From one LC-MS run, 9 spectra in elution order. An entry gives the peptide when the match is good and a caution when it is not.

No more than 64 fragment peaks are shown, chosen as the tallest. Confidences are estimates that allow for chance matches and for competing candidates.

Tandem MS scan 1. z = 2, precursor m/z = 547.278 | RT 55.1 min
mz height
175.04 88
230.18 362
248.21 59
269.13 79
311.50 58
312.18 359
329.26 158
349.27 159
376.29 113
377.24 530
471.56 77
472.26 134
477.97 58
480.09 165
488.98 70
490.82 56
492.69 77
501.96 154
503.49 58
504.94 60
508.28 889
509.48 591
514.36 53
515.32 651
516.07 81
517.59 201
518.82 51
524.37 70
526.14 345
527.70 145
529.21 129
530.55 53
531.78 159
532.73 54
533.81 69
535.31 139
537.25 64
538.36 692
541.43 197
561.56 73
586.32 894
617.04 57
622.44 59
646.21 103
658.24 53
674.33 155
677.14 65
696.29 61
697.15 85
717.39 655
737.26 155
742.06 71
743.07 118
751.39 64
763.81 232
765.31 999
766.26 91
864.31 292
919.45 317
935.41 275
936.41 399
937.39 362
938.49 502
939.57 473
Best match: [TMT6plex]-FMPC[Carbamidomethyl]PGR
How sure: confident
Elemental formula: C45[13C]4H77N12[15N]O11S2 | Source protein: Hemopexin (HPX, P02790) | Protein positions: 228-234 | Order not fixed by the main ion series: P3-C4, P5-G6
Peak assignments: b4 765.31, y5 586.32, b2 508.28, prec-H2O++ 538.36, y6 717.39, b1 377.24, y3-NH3 312.18, b6 919.45, a1 349.27, y3 329.26, y4-NH3 472.26, b4 M+1 766.26, y1 175.04

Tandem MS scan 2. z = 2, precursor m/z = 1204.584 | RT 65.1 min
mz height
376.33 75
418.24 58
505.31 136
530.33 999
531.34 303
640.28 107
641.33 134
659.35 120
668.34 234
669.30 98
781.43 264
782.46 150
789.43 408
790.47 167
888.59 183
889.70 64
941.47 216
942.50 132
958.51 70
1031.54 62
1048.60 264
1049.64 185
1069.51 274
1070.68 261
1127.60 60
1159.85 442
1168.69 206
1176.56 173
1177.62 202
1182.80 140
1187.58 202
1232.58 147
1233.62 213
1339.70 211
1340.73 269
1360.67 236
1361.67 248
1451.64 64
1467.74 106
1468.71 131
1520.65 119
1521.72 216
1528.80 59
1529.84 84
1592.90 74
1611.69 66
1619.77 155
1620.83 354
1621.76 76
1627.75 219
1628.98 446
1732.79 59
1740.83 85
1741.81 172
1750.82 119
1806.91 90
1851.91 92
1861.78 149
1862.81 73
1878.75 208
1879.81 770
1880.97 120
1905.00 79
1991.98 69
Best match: unassigned

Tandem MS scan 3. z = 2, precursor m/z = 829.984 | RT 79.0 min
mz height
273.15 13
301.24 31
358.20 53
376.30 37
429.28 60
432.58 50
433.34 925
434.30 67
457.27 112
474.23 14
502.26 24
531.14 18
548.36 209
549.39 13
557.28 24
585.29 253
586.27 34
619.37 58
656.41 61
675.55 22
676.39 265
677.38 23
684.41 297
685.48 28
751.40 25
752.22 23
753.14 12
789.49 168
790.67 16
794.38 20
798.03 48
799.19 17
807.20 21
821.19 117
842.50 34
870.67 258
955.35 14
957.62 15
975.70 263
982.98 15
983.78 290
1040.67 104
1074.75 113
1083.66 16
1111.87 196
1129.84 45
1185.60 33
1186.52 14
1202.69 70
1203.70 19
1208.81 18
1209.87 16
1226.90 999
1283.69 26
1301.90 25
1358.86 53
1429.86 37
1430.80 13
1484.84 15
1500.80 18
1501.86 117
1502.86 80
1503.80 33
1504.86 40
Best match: [TMT6plex]-AGVQVWLGAN[Deamidated]GK[TMT6plex]
How sure: confident
Elemental formula: C70[13C]8H125N17[15N]2O20 | Source protein: IgGFc-binding protein (FCGBP, Q9Y6R7) | Protein positions: 5344-5355 | Order not fixed by the main ion series: none
Peak assignments: b10 1226.90, y2 433.34, b5 684.41, b7 983.78, y5 676.39, y7 975.70, b6 870.67, b4 585.29, y3 548.36, b9 1111.87, y6 789.49, prec-H2O++ 821.19, y8 1074.75, b3 457.27, b8 1040.67, y9 1202.69, y2 M+1 434.30, a5 656.41, a3 429.28, y4 619.37, y11 1358.86, y1 376.30, a6 842.50, b4 M+1 586.27, y9-NH3 1185.60, b1 301.24, b5 M+1 685.48, b11 1283.69, y10 1301.90, a4 557.28, y5 M+1 677.38, y9 M+1 1203.70, y6 M+1 790.67, y9-NH3 M+1 1186.52, y3 M+1 549.39

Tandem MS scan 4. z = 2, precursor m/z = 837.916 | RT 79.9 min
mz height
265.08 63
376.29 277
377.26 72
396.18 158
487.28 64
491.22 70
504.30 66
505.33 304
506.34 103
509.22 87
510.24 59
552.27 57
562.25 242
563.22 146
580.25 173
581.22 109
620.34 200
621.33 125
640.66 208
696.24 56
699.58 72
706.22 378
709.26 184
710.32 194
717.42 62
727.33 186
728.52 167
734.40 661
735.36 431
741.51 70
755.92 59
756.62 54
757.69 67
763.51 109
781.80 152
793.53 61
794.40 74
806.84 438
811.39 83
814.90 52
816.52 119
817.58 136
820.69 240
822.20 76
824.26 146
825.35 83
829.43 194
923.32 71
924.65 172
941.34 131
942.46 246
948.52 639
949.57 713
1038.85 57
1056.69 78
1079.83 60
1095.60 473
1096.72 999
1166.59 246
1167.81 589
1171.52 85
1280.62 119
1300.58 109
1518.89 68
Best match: TYMLAFDVNDEK[TMT6plex]
How sure: confident
Elemental formula: C72[13C]4H116N15[15N]O24S | Source protein: Alpha-1-acid glycoprotein 1 (ORM1, P02763) | Protein positions: 127-138 | Order not fixed by the main ion series: T1-Y2, D7-V8
Peak assignments: y4 734.40, y6 948.52, y7 1095.60, y10++ 706.22, y2 505.33, y1 376.29, y8 1166.59, b5-H2O 562.25, y9++ 640.66, y3 620.34, b6 727.33, b6-H2O 709.26, b5 580.25, b3 396.18, b8 941.34, y5-NH3 816.52, y2 M+1 506.34, b4 509.22, y1 M+1 377.26, b8-H2O 923.32, b4-H2O 491.22, y2-H2O 487.28, b2 265.08, y4-NH3 717.42, a5 552.27

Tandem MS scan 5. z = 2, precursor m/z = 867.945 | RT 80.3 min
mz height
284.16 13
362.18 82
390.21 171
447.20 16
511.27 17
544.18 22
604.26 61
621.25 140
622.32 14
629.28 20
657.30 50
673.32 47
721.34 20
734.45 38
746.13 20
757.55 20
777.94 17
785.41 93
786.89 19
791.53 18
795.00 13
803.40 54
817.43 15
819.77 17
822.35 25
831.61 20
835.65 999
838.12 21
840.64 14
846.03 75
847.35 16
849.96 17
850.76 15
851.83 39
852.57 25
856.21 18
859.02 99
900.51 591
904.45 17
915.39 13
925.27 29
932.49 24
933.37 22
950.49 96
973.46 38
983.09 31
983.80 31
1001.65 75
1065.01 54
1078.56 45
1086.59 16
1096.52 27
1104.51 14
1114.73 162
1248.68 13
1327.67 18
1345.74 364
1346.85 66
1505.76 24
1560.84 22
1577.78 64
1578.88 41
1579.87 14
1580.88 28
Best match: [TMT6plex]-C[Carbamidomethyl]PGLQN[Deamidated]TIPWYR
How sure: confident
Elemental formula: C76[13C]4H120N19[15N]O21S | Source protein: IgGFc-binding protein (FCGBP, Q9Y6R7) | Protein positions: 5265-5276 | Order not fixed by the main ion series: P2-G3, P9-Y11
Peak assignments: y6 835.65, b6 900.51, y11 1345.74, b1 390.21, b8 1114.73, y4 621.25, prec-H2O++ 859.02, y7 950.49, b5 785.41, a1 362.18, b7 1001.65, y11 M+1 1346.85, y4-NH3 604.26, b4 657.30, y11++ 673.32, y8 1078.56, a7 973.46, y5 734.45, b8-H2O 1096.52, y7-H2O 932.49, b11 1560.84, b3 544.18, a5 757.55, y11-H2O 1327.67, y6-H2O 817.43, y4 M+1 622.32

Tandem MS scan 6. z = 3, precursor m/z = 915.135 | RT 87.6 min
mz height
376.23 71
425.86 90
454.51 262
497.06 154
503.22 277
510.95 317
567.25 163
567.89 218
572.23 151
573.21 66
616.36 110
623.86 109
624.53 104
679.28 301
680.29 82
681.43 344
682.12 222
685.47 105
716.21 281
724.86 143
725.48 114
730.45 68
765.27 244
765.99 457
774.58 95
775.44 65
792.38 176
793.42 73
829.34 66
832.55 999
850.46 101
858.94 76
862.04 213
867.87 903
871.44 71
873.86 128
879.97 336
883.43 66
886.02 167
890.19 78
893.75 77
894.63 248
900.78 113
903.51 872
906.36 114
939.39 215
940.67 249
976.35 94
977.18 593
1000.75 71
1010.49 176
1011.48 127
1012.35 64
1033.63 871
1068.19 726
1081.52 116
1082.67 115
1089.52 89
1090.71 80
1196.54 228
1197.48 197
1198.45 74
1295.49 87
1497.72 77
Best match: [TMT6plex]-EVGTPHGIILDSVDAAFIC[Carbamidomethyl]P[Oxidation]GSSR
How sure: leaning
Peak assignments: b15++ 867.87, b11++ 681.43, b8++ 510.95, y6 679.28, b7++ 454.51, y11 1196.54, y8 939.39, y11 M+1 1197.48, y9 1010.49, y7 792.38, b9++ 567.25, b12++ 724.86, y9 M+1 1011.48, y10 1081.52, b4 616.36, b10++ 623.86, b6 850.46, b13++ 774.58, b17++ 976.35, b6++ 425.86, y12 1295.49, y6 M+1 680.29, y14 1497.72, y7 M+1 793.42

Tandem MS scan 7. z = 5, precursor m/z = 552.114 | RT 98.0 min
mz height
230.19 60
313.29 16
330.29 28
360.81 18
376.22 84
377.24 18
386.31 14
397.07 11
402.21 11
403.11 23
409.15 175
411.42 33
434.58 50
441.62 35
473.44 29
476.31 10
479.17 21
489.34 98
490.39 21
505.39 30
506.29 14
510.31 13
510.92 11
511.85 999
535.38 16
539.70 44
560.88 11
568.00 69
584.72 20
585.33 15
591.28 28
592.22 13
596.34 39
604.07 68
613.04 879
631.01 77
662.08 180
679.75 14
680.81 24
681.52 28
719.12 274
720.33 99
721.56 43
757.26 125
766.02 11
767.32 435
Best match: [TMT6plex]-VFDEFK[TMT6plex]PLVEEPQNLIK[TMT6plex] + an aluminium ion in place of three protons (+23.958 Da) (site open)
How sure: fairly confident
Source protein: Albumin (ALB, P02768) | Protein positions: 397-413
Peak assignments: b9++ or y11++ 767.32, y9++ 662.08, y2 489.34, y1 376.22, b3 591.28, y2 M+1 490.39, y1 M+1 377.24, b3 M+1 592.22

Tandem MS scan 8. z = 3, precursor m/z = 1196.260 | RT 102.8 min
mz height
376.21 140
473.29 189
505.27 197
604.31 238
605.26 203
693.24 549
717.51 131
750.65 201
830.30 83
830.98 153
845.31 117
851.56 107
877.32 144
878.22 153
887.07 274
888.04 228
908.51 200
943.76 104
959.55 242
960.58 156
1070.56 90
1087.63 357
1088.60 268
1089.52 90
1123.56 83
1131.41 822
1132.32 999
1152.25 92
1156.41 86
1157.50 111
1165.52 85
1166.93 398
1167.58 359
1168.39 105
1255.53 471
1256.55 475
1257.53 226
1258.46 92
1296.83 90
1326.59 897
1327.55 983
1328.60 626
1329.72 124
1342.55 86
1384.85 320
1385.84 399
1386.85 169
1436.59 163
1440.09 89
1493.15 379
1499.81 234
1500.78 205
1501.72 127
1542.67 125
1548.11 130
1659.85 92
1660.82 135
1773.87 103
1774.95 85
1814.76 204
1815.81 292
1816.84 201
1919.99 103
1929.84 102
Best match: [TMT6plex]-FMN[Deamidated]SGQTC[Carbamidomethyl]VAPDYILC[Carbamidomethyl]DPSIQNQIVEK[TMT6plex]
How sure: leaning
Could also be: [TMT6plex]-FMNSGQ[Deamidated]TC[Carbamidomethyl]VAPDYILC[Carbamidomethyl]DPSIQNQIVEK[TMT6plex] [doubtful]
Same sequence; the site is what is uncertain.
Source protein: Aldehyde dehydrogenase, dimeric NADP-preferring (ALDH3A1, P30838) | Protein positions: 237-263
Peak assignments, assuming the first: b10 1326.59, y17++ 1131.41, b4-NH3 or y10++ 693.24, b9 1255.53, y18++ 1166.93, y7 1087.63, y10 1384.85, y13++ 887.07, y7 M+1 1088.60, y6 959.55, y3 604.31, y11 1499.81, y11 M+1 1500.78, b14 1814.76, y11++ 750.65, y2 505.27, y6 M+1 960.58, b6-H2O 877.32, y1 376.21, y4 717.51, b13++ 851.56, y14++ 943.76, y12 1659.85, y7-NH3 1070.56, b8 1156.41

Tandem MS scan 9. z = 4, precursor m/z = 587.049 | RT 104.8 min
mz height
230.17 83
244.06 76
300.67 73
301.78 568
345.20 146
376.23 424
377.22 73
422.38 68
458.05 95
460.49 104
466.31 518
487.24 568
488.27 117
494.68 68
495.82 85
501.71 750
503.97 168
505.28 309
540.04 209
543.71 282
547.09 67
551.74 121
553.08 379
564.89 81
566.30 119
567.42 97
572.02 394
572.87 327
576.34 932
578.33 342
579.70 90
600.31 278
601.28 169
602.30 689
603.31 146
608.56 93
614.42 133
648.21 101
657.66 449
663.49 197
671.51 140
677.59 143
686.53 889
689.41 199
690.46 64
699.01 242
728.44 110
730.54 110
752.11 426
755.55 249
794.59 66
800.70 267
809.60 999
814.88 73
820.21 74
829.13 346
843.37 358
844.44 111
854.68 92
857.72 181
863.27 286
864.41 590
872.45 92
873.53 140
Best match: [TMT6plex]-EQLQDMGLVDLFSPEK[TMT6plex] with a calcium ion in place of two protons (+37.947 Da) (unlocalised)
How sure: fairly confident
Source protein: Antithrombin-III (SERPINC1, P01008) | Protein positions: 365-380
Peak assignments: y12++ 809.60, y10++ 686.53, y3 602.30, y3++ 301.78, b2 487.24, y9++ 657.66, y11++ 752.11, y1 376.23, b5 843.37, b12++ 829.13, y2 505.28, b3 600.31, b11++ 755.55, b10++ 699.01, y4 689.41, y4++ 345.20, y3 M+1 603.31, y13++ 873.53, y7++ 551.74, b5 M+1 844.44, b4 728.44, b13++ 872.45, b3++ 300.67, y1 M+1 377.22, b5++ 422.38, y4 M+1 690.46

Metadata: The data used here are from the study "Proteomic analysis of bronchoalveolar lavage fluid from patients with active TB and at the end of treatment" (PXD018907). Sample from Homo sapiens. Sample conditions: material: bronchoalveolar lavage fluid supernatant; mixed groups: active TB pretreatment and end of treatment in one TMT set; extract: albumin and IgG depleted, C18 StageTip fractionated peptides; fraction: fraction 6. Cleaved with trypsin. MS/MS on Orbitrap Fusion Lumos, fragmentation by CID. Low-resolution MS/MS; allow 0.5 m/z on fragment masses.